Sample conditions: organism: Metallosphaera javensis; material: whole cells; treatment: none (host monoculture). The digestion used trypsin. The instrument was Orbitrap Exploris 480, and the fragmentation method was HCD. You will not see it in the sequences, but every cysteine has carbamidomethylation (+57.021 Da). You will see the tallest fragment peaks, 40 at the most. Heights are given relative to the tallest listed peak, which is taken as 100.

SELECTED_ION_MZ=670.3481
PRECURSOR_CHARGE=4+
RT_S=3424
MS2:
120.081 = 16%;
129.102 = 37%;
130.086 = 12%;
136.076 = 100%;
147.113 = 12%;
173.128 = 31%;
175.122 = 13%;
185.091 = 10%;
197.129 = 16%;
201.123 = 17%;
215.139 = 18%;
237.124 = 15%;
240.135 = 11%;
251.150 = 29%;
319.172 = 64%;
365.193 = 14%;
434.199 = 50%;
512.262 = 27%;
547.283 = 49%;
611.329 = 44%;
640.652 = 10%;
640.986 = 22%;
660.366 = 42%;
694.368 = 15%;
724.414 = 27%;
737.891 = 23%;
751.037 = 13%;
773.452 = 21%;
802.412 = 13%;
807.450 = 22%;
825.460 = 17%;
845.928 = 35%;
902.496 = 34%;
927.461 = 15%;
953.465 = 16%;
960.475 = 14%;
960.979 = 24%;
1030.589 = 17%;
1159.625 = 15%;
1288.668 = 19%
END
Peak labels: [(175.122, "y1 +R"), (319.172, "y3 +GS"), (434.199, "y4 +N[Deamidated]"), (547.283, "y5 +I"), (660.366, "y6 +L"), (773.452, "y7 +I"), (902.496, "y8 +E"), (1030.589, "y9 +K"), (1159.625, "y10 +E"), (1288.668, "y11 +E"), (694.368, "y12(2+) +V"), (737.891, "y13(2+) +S"), (802.412, "y14(2+) +E"), (845.928, "y15(2+) +S"), (927.461, "y16(2+) +Y"), (251.150, "b2 +LH"), (365.193, "b3 +N"), (512.262, "b4 +F"), (611.329, "b5 +V"), (724.414, "b6 +L"), (825.460, "b7 +T"), (953.465, "b16(2+)"), (807.450, "b7-H2O"), (197.129, "LT-H2O internal"), (215.139, "LT internal"), (120.081, "immonium F"), (136.076, "immonium Y")]
Best match: LHNFVLTYSESVEEKEILIN[Deamidated]GSR
Confidence: near certain
Modifications: deamidation on N20 | Mass error: +1.3 ppm | Explained intensity: 77% | Bond coverage: 20 of 22 | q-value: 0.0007 | Order not shown by the fragments: L1-H2, G21-S22